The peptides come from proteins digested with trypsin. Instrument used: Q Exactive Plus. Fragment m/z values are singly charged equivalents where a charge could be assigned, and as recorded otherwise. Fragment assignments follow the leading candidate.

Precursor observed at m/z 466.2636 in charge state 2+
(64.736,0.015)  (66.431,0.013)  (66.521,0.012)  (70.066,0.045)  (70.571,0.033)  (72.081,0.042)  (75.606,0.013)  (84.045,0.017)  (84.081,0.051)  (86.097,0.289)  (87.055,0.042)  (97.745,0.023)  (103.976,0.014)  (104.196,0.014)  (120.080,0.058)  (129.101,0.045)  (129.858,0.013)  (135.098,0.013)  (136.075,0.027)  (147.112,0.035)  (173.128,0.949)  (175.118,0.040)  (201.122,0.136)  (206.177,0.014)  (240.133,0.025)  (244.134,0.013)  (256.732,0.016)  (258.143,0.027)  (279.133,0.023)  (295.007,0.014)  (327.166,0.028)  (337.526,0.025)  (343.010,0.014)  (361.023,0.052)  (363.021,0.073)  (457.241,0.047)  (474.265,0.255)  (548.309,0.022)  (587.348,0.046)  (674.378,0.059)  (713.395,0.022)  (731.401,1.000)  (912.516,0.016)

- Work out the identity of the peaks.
  y1 at 175.118 | y4 at 474.265 | y5 at 587.348 | y6 at 674.378 | y7 at 731.401 | b2 at 201.122 | b3 at 258.143 | y4-NH3 at 457.241 | y7-H2O at 713.395 | b3-H2O at 240.133 | b4-H2O at 327.166 | a2 at 173.128 | immonium P at 70.066 | immonium L/I at 86.097

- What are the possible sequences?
  SIGSLPTTR
Assignment confidence: 90%
Other candidates: SLGSLPTTR, probability 10%
The sequence fits with Ile and with Leu.

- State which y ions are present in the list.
  y1, y4, y5, y6 and y7.

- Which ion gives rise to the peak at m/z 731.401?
  m/z 731.401 = y7; the last 7 residues (GSLPTTR), charge 1+.